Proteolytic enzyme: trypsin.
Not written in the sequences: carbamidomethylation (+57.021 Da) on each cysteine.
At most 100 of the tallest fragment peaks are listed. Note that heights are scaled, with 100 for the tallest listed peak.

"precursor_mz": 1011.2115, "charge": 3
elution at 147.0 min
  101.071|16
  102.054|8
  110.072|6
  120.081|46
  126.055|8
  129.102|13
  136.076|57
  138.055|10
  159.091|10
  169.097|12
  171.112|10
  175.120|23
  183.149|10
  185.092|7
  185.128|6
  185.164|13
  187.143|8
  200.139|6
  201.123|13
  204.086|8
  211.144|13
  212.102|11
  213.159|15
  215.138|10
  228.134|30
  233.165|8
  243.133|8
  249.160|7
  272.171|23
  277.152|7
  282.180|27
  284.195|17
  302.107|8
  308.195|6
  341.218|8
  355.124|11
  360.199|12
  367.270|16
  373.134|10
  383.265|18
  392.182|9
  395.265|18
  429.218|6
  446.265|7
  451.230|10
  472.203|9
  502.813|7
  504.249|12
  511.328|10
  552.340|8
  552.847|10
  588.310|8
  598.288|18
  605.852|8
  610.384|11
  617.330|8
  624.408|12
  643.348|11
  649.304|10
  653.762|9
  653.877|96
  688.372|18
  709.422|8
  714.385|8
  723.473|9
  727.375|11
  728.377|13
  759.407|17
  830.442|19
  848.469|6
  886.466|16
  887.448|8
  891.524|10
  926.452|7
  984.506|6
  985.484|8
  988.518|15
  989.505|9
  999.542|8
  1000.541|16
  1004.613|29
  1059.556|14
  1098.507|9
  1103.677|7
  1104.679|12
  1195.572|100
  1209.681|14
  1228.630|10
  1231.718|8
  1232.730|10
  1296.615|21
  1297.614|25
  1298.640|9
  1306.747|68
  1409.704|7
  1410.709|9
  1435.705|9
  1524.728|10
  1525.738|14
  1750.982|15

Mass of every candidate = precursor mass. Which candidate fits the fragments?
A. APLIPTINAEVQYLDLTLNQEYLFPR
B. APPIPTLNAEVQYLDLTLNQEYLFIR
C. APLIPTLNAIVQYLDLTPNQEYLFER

Final answer: C, APLIPTLNAIVQYLDLTPNQEYLFER.

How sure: firm, 99%
Annotation: 1195.57 y9, 136.08 Y immonium, 120.08 F immonium, 1004.61 b10, 282.18 b3, 1297.61 y10 M+1, 175.12 y1, 1296.62 y10, 395.27 b4, 598.29 y9(2+), 284.20 int(AIV), 367.27 a4, 101.07 Q immonium, 1525.74 y12 M+1, 169.10 b2, 727.38 y5, 451.23 y3, 891.52 b9, 1524.73 y12, 1410.71 y11 M+1, 392.18 int(YLD), 1098.51 y8, 102.05 E immonium, 341.22 int(IVQ), 1409.70 y11, 1103.68 b11